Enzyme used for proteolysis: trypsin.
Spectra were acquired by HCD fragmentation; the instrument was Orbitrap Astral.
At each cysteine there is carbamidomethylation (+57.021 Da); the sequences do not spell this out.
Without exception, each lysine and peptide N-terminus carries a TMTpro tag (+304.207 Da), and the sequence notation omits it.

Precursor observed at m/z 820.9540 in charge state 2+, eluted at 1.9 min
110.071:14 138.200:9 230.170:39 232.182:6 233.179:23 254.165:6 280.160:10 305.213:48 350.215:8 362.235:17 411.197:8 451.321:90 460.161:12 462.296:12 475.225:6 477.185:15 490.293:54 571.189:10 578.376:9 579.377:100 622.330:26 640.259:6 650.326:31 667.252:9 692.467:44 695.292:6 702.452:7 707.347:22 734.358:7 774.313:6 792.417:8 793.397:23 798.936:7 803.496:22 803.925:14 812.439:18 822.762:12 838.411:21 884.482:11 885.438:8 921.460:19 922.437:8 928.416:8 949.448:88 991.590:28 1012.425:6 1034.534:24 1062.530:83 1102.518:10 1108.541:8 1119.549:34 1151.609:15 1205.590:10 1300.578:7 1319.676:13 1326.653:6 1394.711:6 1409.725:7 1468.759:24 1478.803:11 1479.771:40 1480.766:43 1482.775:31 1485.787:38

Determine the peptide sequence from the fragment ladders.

Precursor record: m/z 820.9540 | charge 2+ | neutral mass 1639.893 Da.

y ladder, read from the C-terminal end, beginning with water plus a proton (19.018):
y1 451.321: +432.303 = K(+304.21)
y? 579.377: +128.056 = maybe Q, or A + G; order not shown
y? 692.467: +113.090 = L/I
y? 991.590: +299.123 = residues left unassigned
y? 1151.609: +160.019 = C(+57.02)
Between the last y ion and the whole peptide (MH+): 489.29 = maybe A + N, or G + Q, after taking off the terminal +304.21; order not shown

b ions: N-terminus first, starting mass one proton (1.007):
b1 362.235: +361.228 = G with the terminal +304.21
b2 490.293: +128.058 = Q
b3 650.326: +160.033 = C(+57.02)
b4 707.347: +57.021 = G
b6 949.448: +242.101 = maybe N + Q; order not shown
b7 1062.530: +113.082 = L/I
b8 1119.549: +57.019 = G
Spacing between the final b ion and MH+ minus water: 503.34 = maybe A + K(+304.21); order not shown

b 1119.549 plus y 451.321 differs from the neutral mass plus two protons by 71.04 = A

Combined: GQCG[242.101 Da]LGAK. These steps give only the mass of each gap. L = Leu or Ile.

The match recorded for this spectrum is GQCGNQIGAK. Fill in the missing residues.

The gap of 242.101 is NQ, calculated 242.102.
Peptide mass: 1639.896 Da (calculated).

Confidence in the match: 99%
What each peak is:
451.32 → y1 +K
579.38 → y3 +GA
692.47 → y4 +I
991.59 → y7 +GNQ
1151.61 → y8 +C
362.24 → b1 +G
490.29 → b2 +Q
650.33 → b3 +C
707.35 → b4 +G
949.45 → b6 +NQ
1062.53 → b7 +I
1119.55 → b8 +G
803.50 → y5-NH3
1102.52 → b8-NH3
462.30 → a2
622.33 → a3
1034.53 → a7
812.44 → precursor-NH3^2
460.16 → int(QCGN)
305.21 → tag ion